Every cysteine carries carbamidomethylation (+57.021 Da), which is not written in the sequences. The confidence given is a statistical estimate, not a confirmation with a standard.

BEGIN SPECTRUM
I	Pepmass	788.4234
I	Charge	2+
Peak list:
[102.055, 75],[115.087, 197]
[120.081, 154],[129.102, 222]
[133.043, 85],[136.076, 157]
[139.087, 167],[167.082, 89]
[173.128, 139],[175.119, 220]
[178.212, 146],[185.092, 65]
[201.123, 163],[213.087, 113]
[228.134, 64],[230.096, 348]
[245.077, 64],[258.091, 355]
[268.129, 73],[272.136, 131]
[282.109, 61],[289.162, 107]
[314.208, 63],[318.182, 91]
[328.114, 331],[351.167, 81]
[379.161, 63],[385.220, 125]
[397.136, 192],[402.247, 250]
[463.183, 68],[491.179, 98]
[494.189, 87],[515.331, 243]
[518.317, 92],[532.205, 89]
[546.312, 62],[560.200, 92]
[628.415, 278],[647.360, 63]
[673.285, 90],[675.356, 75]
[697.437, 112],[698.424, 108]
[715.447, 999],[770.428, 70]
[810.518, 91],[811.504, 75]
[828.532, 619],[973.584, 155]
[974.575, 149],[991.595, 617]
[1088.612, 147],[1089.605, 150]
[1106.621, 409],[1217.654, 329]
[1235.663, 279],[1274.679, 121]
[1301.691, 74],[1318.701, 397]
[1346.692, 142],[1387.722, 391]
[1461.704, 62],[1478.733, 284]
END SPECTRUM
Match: unidentified

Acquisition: The sample analysed here came from Borreliella burgdorferi. Conditions of this sample: run type: fraction series; strain: B31-5A4; extract: total proteome, high pH reversed-phase fractionation; fraction: fraction 6.